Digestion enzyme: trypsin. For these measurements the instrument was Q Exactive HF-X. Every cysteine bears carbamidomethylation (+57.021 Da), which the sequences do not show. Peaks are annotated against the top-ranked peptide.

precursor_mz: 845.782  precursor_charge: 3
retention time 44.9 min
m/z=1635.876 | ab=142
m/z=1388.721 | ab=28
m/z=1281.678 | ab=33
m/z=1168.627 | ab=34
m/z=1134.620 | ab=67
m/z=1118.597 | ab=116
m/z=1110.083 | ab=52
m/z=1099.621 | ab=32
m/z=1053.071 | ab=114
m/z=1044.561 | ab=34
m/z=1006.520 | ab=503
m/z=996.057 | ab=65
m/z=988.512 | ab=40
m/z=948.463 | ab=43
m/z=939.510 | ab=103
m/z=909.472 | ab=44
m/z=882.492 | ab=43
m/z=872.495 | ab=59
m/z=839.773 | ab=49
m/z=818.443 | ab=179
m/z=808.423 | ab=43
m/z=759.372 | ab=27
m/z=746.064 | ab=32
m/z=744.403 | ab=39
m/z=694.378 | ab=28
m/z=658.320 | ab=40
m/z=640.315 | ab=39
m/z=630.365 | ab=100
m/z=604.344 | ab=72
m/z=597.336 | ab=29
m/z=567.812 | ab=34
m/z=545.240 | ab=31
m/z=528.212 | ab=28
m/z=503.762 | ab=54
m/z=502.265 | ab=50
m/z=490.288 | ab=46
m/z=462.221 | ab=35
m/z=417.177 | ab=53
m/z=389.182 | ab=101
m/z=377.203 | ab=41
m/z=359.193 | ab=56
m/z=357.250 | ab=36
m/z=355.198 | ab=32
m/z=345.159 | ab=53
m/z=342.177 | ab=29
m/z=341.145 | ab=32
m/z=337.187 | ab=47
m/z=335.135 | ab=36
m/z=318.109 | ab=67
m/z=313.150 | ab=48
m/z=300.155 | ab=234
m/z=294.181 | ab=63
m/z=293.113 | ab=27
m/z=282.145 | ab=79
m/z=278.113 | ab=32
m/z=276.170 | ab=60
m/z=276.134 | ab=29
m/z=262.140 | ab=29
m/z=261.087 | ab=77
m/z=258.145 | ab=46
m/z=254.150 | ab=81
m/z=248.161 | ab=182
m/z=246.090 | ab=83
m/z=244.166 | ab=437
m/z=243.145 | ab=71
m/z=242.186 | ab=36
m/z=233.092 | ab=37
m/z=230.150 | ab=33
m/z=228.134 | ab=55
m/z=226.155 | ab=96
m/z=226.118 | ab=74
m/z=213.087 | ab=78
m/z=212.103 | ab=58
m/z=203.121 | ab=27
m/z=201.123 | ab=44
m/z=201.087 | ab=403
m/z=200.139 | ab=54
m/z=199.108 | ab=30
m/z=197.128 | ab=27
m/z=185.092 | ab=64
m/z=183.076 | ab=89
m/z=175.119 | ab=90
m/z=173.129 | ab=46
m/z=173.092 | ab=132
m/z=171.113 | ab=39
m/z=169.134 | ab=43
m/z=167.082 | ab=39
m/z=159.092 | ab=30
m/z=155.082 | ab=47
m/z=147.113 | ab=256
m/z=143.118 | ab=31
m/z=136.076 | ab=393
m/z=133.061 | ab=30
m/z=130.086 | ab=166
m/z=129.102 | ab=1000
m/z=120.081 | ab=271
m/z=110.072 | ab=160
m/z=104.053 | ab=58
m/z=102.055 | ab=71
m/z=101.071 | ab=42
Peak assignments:
y_1 +K 147.113
y_2 +T 248.161
y_3 +E 377.203
y_4 +L 490.288
y_6 +GF 694.378
y_7 +N 808.423
y_8 +T 909.472
y_9 +P 1006.520
y_9++ 503.762
y_10 +K 1134.620
y_10++ 567.812
y_11 +F 1281.678
y_15 1635.876
y_15++ 818.443
y_16++ +K 882.492
y_17++ +N 939.510
y_18++ +I 996.057
y_19++ +N 1053.071
y_20++ +M 1118.597
y_20+++ 746.064
b_2 +EA 201.087
b_3 +V 300.155
b_5 +MN 545.240
b_6 +I 658.320
y_1-H2O 129.102
y_1-NH3 130.086
y_2-H2O 230.150
y_3-H2O 359.193
y_9-H2O 988.512
y_19-NH3++ 1044.561
y_20-NH3++ 1110.083
b_2-H2O 183.076
b_3-H2O 282.145
b_5-NH3 528.212
b_6-H2O 640.315
a_1 102.055
a_2 173.092
precursor-H2O+++ 839.773
int AV-CO 143.118
int PG 155.082
int AV 171.113
int SL-CO 173.129
int PT 199.108
int NI-CO 200.139
int SL 201.123
int KP 226.155
int NI 228.134
int NK 243.145
int MN 246.090
int GSL 258.145
int FK 276.170
int PTN 313.150
int NIN 342.177
int VMN 345.159
int PGSL 355.198
int PGSLF 502.265
int PGSLFK 630.365
M immonium 104.053
F immonium 120.081
Ranked matches:
1) EAVMNINKPGSLFKPTNGFLETK	very strong
Modified residues: none
Intensity explained: 69%
Cleavages seen: 17 of 22
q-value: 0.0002
Precursor neutral mass: 2534.324 Da
Order not shown by the fragments: E1-A2, P9-L12, G18-F19